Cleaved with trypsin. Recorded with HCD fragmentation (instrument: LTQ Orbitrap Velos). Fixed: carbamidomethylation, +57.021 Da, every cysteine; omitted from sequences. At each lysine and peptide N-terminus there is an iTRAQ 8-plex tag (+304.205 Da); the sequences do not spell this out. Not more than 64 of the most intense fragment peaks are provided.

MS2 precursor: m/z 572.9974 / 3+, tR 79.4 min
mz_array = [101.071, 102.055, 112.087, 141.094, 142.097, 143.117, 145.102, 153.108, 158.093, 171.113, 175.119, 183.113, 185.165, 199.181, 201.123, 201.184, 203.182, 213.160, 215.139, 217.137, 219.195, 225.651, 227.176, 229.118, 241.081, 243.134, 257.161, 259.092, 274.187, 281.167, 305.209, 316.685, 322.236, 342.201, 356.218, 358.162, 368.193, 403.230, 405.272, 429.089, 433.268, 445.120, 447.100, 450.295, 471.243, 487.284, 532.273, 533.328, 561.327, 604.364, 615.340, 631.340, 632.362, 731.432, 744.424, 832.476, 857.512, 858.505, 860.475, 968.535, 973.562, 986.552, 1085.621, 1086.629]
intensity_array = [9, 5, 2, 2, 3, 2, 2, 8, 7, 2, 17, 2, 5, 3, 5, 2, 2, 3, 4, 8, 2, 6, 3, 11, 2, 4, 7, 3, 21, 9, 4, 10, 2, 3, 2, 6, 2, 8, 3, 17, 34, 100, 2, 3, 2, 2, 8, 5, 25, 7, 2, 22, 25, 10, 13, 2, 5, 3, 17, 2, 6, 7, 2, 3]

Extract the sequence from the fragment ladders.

The precursor at m/z 572.9974, charge 3+, has a neutral mass of 1715.970 Da.

Start at 19.018 (water plus a proton) and follow the y series from the C-terminus:
y1 175.119: +156.101 = R
y2 274.187: +99.068 = V
y3 403.230: +129.043 = E
y4 532.273: +129.043 = E
y5 631.340: +99.067 = V
y6 744.424: +113.084 = L/I
y7 857.512: +113.088 = L/I
y8 986.552: +129.040 = E
y9 1085.621: +99.069 = V
Intact peptide (MH+) less the final y ion: 631.36 = unidentified residues

b series, N-terminal residue first, counted from a proton (1.007):
b1 433.268: +432.261 = Q with the terminal +304.21
b2 561.327: +128.059 = Q
b3 632.362: +71.035 = A
b4 731.432: +99.070 = V
b5 860.475: +129.043 = E
b6 973.562: +113.087 = L/I

The matched sequence, QQAVELLVEEVR, has a theoretical mass of 1715.972 Da. The masses do not tell L from I, so that choice is not read from the ladders.

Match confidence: 0.99
Assignments: 101.07 -> Q immonium, 102.06 -> E immonium, 112.09 -> R-NH3 immonium, 143.12 -> internal AV-CO, 158.09 -> y_1-NH3, 171.11 -> internal AV, 175.12 -> y_1, 185.17 -> internal LV-CO, 199.18 -> internal LL-CO, 201.12 -> internal VE-CO, 213.16 -> internal LV, 215.14 -> internal EL-CO, 227.18 -> internal LL, 229.12 -> internal VE, 241.08 -> internal EE-H2O, 243.13 -> internal EL, 257.16 -> y_2-NH3, 259.09 -> internal EE, 274.19 -> y_2, 305.21 -> tag ion, 342.20 -> internal VEL, 356.22 -> internal ELL, 358.16 -> internal VEE, 403.23 -> y_3, 405.27 -> a_1, 433.27 -> b_1, 471.24 -> internal LVEE, 532.27 -> y_4, 533.33 -> a_2, 561.33 -> b_2, 604.36 -> a_3, 615.34 -> b_3-NH3, 631.34 -> y_5, 632.36 -> b_3, 731.43 -> b_4, 744.42 -> y_6, 832.48 -> a_5, 857.51 -> y_7, 858.51 -> y_7 13C, 860.48 -> b_5, 968.54 -> y_8-H2O, 973.56 -> b_6, 986.55 -> y_8, 1085.62 -> y_9, 1086.63 -> y_9 13C